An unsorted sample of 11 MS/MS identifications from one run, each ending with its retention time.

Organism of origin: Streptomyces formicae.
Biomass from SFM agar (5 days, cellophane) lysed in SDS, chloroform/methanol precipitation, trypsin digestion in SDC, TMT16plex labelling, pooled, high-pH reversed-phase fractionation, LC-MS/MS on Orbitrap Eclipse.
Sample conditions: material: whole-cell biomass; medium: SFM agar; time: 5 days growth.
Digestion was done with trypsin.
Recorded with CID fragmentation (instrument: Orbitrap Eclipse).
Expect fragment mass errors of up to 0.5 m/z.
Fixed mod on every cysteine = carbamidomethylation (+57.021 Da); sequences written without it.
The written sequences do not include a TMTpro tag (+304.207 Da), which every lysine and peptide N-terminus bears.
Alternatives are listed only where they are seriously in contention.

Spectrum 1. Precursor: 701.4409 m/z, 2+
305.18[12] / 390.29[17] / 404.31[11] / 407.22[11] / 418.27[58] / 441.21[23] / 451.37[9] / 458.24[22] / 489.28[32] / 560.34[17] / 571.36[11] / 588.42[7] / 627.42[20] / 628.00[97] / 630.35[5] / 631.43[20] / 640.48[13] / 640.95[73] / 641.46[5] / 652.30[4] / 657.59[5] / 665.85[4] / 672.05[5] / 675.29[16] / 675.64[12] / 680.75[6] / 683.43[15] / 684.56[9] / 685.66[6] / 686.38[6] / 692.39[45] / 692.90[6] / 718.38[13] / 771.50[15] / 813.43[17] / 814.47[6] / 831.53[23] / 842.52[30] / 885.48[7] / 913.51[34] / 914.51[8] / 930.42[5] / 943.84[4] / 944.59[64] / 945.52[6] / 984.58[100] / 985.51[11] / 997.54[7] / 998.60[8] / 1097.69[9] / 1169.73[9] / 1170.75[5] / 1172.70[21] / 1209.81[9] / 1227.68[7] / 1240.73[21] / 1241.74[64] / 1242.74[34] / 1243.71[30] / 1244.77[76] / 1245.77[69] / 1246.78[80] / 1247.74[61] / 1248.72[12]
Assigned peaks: {"y4+": 458.24, "y5+": 571.36, "y7+": 771.50, "y8+": 842.52, "y9+": 913.51, "y10+": 984.58, "b1+": 418.27, "b2+": 489.28, "b3+": 560.34, "b4+": 631.43, "b5+": 718.38, "b6+": 831.53, "b7+": 944.59, "b10+": 1227.68, "y4-NH3+": 441.21, "b6-H2O+": 813.43, "b10-H2O+": 1209.81, "a1+": 390.29, "parent-H2O++": 692.39, "b6-H2O+ iso1": 814.47, "y9+ iso1": 914.51, "b7+ iso1": 945.52, "y10+ iso1": 985.51}
What it could be:
1. LAAASLLPSVR - 99%
Recorded at 81.6 min

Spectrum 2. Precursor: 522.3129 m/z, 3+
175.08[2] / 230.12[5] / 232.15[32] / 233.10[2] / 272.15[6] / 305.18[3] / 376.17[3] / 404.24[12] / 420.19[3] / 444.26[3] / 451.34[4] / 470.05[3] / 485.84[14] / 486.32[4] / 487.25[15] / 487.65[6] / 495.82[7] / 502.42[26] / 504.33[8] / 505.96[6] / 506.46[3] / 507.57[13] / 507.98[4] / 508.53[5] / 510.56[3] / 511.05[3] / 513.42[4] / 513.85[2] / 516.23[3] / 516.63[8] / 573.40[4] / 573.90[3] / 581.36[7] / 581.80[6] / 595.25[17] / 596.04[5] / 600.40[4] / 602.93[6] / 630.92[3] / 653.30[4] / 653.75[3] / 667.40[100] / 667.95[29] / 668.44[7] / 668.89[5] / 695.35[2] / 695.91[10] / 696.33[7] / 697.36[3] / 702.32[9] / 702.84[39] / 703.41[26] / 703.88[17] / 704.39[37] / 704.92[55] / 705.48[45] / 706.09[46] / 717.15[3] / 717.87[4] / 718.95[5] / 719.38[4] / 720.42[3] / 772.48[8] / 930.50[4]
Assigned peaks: {"y1+": 175.08, "y2+": 232.15, "y5+": 595.25, "y10++": 581.36, "b1+": 404.24, "b3+": 600.40, "b6++": 485.84, "b8++": 602.93, "b9++": 667.40, "b10++": 695.91, "parent-H2O+++": 516.63}
What it could be:
1. VPVTLRPHEGR - 99%
Recorded at 50.3 min

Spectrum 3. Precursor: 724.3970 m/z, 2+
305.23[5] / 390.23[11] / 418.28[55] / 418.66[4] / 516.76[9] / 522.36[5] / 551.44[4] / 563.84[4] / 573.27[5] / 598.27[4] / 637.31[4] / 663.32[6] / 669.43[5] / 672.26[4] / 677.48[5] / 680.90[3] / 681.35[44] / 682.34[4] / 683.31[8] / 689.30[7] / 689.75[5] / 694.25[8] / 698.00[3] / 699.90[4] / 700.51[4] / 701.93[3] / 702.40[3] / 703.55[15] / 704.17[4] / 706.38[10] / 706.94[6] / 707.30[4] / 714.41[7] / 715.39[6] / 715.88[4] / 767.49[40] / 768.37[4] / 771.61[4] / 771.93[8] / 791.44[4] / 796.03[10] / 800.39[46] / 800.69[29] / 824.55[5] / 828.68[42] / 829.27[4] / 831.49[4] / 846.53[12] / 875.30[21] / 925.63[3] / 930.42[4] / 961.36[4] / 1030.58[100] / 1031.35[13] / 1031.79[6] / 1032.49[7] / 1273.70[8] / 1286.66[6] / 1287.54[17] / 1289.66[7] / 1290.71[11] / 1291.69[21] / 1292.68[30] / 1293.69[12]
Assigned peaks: {"y5+": 681.35, "y8+": 1030.58, "b1+": 418.28, "b4+": 767.49, "b5+": 930.42, "b8+": 1273.70, "y5-H2O+": 663.32, "a1+": 390.23, "y5+ iso1": 682.34, "b4+ iso1": 768.37}
What it could be:
1. LPHDYLTER - 99%
Recorded at 59.0 min

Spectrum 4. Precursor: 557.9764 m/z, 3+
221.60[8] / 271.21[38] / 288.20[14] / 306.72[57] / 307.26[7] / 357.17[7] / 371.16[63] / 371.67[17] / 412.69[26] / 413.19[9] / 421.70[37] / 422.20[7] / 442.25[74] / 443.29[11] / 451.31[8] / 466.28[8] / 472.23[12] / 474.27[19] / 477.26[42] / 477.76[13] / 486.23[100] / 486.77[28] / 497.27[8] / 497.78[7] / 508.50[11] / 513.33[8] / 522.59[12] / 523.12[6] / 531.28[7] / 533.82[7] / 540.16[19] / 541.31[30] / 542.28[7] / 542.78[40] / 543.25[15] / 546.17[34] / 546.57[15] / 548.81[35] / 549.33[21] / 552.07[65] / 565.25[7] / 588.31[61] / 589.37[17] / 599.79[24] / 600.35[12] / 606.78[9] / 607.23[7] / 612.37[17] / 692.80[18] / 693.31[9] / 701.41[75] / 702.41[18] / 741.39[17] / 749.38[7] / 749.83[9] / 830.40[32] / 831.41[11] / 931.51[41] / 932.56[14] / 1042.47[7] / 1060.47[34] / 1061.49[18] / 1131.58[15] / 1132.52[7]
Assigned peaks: {"y2+": 288.20, "y3+": 474.27, "y4+": 588.31, "y5+": 701.41, "y6+": 830.40, "y7+": 931.51, "y7++": 466.28, "y8+": 1060.47, "y9+": 1131.58, "b1+": 442.25, "b1++": 221.60, "b2+": 541.31, "b2++": 271.21, "b3+": 612.37, "b3++": 306.72, "b4+": 741.39, "b4++": 371.16, "b5++": 421.70, "b6++": 486.23, "b7++": 542.78, "b8++": 599.79, "b9++": 692.80, "b10++": 749.83, "y8-H2O+": 1042.47, "y10-H2O++": 606.78, "b5-H2O++": 412.69, "b6-H2O++": 477.26, "b7-H2O++": 533.82, "a2+": 513.33, "parent-H2O+++": 552.07, "b1+ iso1": 443.29, "b2+ iso1": 542.28, "y4+ iso1": 589.37, "y5+ iso1": 702.41, "y6+ iso1": 831.41, "y7+ iso1": 932.56, "y8+ iso1": 1061.49, "y9+ iso1": 1132.52}
What it could be:
1. HVAETELNWLR - 99%
Recorded at 70.9 min

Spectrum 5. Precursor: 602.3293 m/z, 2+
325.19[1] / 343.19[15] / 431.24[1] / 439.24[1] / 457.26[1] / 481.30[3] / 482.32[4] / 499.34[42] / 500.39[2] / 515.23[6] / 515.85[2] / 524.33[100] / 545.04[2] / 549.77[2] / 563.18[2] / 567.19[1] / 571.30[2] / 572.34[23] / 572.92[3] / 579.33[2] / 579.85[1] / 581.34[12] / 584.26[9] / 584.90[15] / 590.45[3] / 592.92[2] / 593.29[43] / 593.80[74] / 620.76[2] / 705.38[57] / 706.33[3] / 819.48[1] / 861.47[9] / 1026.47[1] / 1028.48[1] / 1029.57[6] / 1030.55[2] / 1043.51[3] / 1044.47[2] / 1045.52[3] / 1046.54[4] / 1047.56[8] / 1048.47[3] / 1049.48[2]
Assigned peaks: {"y3+": 343.19, "y4+": 499.34, "b4+": 590.45, "b5+": 705.38, "b6+": 861.47, "b8+": 1029.57, "y4-H2O+": 481.30, "y4-NH3+": 482.32, "b4-H2O+": 572.34, "parent-H2O++": 593.80, "y4+ iso1": 500.39, "b5+ iso1": 706.33, "b8+ iso1": 1030.55}
What it could be:
1. GGGNDRPAR - 99%
Recorded at 20.4 min

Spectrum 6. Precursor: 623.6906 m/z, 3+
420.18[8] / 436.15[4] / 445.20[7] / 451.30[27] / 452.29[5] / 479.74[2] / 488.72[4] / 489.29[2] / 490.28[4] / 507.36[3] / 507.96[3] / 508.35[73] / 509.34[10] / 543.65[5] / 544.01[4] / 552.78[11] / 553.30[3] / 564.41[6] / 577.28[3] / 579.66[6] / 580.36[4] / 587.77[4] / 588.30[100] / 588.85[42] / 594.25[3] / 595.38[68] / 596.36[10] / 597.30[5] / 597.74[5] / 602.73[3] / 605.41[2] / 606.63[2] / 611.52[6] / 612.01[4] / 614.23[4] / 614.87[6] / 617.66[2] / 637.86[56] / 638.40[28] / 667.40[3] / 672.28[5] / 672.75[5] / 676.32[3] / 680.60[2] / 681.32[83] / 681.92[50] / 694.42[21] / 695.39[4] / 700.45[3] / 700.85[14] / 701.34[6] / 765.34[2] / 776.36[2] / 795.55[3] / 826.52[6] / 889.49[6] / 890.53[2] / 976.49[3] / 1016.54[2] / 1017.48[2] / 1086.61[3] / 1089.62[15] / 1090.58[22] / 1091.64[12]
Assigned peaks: {"y1+": 451.30, "y2+": 508.35, "y3+": 595.38, "y4+": 694.42, "b5+": 776.36, "b6+": 889.49, "b7+": 976.49, "b8++": 552.78, "b9++": 588.30, "b10++": 637.86, "b11++": 681.32, "b8-H2O+": 1086.61, "b12-H2O++": 700.85, "y1+ iso1": 452.29, "y2+ iso1": 509.34, "y3+ iso1": 596.36, "y4+ iso1": 695.39, "b6+ iso1": 890.53}
What it could be:
1. ASPDTLSQAVSGK - 99%
Recorded at 63.4 min

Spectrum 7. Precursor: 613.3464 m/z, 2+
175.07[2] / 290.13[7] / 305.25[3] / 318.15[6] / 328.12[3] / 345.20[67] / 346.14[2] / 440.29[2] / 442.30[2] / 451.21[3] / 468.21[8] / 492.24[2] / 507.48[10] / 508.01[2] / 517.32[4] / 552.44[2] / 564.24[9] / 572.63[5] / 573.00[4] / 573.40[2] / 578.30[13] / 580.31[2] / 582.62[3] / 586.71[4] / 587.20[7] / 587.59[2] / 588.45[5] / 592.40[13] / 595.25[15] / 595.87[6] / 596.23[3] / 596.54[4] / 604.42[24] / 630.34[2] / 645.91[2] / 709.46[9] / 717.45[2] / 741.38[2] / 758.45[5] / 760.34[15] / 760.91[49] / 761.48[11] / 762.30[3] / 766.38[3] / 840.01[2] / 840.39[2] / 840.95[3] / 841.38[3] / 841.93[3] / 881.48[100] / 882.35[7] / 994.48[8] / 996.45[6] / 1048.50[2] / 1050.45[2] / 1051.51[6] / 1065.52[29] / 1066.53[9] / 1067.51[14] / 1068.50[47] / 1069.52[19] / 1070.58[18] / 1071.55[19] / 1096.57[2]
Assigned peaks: {"y1+": 175.07, "y3+": 345.20, "y5+": 517.32, "y6+": 630.34, "y7+": 758.45, "b1+": 468.21, "b3+": 709.46, "b4+": 766.38, "b5+": 881.48, "b6+": 994.48, "b7+": 1051.51, "y3-NH3+": 328.12, "y4-H2O+": 442.30, "y7-NH3+": 741.38, "b2-H2O+": 578.30, "a1+": 440.29, "parent-H2O++": 604.42, "b5+ iso1": 882.35}
What it could be:
1. YQIGDLGR - 99%
Recorded at 61.3 min

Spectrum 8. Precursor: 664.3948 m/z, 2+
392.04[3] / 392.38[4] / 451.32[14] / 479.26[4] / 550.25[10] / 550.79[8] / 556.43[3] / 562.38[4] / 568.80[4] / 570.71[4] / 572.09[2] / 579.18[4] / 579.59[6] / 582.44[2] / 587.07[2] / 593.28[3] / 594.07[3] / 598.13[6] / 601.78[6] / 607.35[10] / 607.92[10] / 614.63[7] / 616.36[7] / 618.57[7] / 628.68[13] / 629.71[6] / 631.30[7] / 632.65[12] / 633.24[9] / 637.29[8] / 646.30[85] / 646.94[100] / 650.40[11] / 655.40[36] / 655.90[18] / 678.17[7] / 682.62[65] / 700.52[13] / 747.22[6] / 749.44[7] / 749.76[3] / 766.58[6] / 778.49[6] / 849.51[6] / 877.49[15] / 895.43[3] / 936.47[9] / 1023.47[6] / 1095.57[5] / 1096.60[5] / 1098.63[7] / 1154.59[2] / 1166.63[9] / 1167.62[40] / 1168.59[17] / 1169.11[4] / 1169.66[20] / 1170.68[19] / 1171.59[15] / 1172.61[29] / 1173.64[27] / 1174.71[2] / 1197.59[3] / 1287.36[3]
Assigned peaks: {"y3+": 650.40, "y4+": 778.49, "y6+": 936.47, "b1+": 392.38, "b2+": 479.26, "b3+": 550.25, "b5+": 749.44, "b6+": 877.49, "y2-NH3+": 562.38, "y1+ or a2+": 451.32, "parent-H2O++": 655.40}
What it could be:
1. SSAQAQK - 99%
Recorded at 33.6 min

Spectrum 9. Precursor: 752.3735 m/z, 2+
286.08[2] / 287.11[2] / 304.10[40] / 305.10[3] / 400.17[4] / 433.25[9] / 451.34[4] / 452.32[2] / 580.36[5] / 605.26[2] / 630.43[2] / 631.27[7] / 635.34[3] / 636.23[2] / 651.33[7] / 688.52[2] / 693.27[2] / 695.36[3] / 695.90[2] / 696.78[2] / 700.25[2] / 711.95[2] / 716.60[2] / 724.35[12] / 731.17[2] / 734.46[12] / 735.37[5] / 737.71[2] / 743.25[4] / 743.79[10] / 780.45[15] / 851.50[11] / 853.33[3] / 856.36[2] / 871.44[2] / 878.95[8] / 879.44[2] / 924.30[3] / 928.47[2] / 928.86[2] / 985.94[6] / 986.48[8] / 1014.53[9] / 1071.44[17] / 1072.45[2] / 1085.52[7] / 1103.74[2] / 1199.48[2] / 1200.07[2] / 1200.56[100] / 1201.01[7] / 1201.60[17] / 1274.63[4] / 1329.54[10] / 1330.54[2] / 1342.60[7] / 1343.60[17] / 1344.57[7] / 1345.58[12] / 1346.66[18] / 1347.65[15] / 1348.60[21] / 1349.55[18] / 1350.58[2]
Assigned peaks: {"y2+": 304.10, "y6+": 724.35, "y7+": 853.33, "y8+": 924.30, "y9+": 1071.44, "b1+": 433.25, "b2+": 580.36, "b3+": 651.33, "b4+": 780.45, "b5+": 851.50, "b6+": 1014.53, "b7+": 1085.52, "b8+": 1200.56, "b9+": 1329.54, "y5-H2O+": 635.34, "a6+": 986.48, "y9+ iso1": 1072.45, "b9+ iso1": 1330.54}
What it could be:
1. QFAEAYADER - 99%
Recorded at 54.1 min

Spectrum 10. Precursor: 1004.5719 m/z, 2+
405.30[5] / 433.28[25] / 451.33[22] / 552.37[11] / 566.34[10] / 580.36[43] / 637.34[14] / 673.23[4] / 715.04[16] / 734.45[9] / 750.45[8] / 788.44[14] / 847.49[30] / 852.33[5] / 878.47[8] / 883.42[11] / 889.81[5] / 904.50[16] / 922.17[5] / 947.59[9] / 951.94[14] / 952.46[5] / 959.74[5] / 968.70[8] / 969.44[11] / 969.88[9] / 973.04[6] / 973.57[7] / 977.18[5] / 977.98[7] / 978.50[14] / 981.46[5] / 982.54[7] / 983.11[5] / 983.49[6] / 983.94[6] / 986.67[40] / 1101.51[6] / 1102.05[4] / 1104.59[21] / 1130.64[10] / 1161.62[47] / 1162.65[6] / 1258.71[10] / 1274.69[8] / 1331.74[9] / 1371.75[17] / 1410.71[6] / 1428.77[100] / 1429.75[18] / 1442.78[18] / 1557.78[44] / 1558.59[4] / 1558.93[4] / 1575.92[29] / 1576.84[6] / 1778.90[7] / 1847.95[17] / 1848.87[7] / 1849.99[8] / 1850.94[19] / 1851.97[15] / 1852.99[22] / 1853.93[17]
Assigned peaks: {"y1+": 451.33, "y2+": 566.34, "y3+": 637.34, "y4+": 750.45, "y5+": 878.47, "y7+": 1104.59, "y8+": 1161.62, "y9+": 1274.69, "y10+": 1331.74, "y11+": 1428.77, "y11++": 715.04, "y12+": 1575.92, "y12++": 788.44, "b1+": 433.28, "b2+": 580.36, "b4+": 734.45, "b5+": 847.49, "b6+": 904.50, "b8+": 1130.64, "b9+": 1258.71, "b10+": 1371.75, "b11+": 1442.78, "b12+": 1557.78, "y11-H2O+": 1410.71, "a1+": 405.30, "a2+": 552.37, "a7+": 973.57, "y8+ iso1": 1162.65, "y11+ iso1": 1429.75, "b12+ iso1": 1558.59, "y12+ iso1": 1576.84}
What it could be:
1. QFPGLGPEQLADK - 99%
Recorded at 78.4 min

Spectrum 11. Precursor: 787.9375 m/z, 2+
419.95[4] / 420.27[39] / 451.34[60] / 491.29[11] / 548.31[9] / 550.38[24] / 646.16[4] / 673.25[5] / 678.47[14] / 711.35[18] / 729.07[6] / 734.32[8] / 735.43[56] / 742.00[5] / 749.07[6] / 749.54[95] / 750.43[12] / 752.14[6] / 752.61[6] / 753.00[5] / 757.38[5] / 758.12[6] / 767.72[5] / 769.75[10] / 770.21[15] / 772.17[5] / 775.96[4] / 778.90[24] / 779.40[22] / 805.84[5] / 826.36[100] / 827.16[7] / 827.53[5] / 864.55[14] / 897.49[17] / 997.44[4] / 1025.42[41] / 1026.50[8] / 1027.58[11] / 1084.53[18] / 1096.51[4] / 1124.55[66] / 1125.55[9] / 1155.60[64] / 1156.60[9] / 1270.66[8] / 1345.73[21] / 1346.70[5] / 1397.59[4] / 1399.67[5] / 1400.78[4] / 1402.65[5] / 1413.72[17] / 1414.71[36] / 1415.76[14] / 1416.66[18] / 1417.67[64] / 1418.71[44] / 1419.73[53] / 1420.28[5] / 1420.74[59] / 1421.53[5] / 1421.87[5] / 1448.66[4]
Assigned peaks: {"y1+": 451.34, "y2+": 550.38, "y3+": 678.47, "y4+": 749.54, "y5+": 864.55, "y6+": 1027.58, "y7+": 1084.53, "y8+": 1155.60, "b1+": 420.27, "b2+": 491.29, "b3+": 548.31, "b4+": 711.35, "b5+": 826.36, "b6+": 897.49, "b7+": 1025.42, "b8+": 1124.55, "a7+": 997.44, "a8+": 1096.51, "parent-H2O++": 778.90, "y4+ iso1": 750.43, "b7+ iso1": 1026.50, "b8+ iso1": 1125.55, "y8+ iso1": 1156.60}
What it could be:
1. DAGYDAQVK - 99%
Recorded at 50.4 min